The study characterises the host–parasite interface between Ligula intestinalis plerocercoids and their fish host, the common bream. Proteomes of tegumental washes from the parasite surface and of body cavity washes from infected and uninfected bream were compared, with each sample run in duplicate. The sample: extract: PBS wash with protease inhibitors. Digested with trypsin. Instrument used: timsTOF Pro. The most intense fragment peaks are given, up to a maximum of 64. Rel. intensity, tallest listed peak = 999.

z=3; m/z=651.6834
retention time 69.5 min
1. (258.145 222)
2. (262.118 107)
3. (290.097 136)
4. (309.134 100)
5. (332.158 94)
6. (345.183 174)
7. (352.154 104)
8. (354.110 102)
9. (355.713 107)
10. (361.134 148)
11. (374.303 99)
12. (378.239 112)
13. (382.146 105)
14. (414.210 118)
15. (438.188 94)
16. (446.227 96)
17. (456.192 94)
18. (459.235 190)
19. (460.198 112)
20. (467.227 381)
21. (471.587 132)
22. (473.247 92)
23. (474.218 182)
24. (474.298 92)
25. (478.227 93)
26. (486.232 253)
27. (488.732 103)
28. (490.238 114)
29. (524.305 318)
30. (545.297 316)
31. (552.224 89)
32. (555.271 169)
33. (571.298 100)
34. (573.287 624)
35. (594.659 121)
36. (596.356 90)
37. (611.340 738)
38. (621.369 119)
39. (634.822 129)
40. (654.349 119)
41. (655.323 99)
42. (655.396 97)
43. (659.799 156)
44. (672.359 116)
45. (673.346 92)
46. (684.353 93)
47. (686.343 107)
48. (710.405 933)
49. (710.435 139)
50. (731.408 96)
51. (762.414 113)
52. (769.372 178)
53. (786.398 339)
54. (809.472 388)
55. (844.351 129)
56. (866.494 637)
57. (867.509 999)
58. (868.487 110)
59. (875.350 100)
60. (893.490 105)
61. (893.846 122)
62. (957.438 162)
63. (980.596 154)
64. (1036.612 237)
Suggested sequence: VASSDLVNMGIGVVSYTLK, 0.99
Molecular formula: C86H145N21O28S
Theoretical neutral mass: 1952.0289 Da
Error: -0.3 ppm
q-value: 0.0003
Residues whose order the peaks leave open: V1-S3, G10-I11, Y16-K19
What each peak is: 524.305 (y4); 611.340 (y5 +S); 710.405 (y6 +V); 355.713 (y6++); 809.472 (y7 +V); 866.494 (y8 +G); 1036.612 (y10 +GI); 258.145 (b3 +VAS); 345.183 (b4 +S); 460.198 (b5 +D); 573.287 (b6 +L); 672.359 (b7 +V); 786.398 (b8 +N); 555.271 (b6-H2O); 654.349 (b7-H2O); 769.372 (b8-NH3); 957.438 (b10-NH3); 290.097 (int SSD); 361.134 (int ASSD)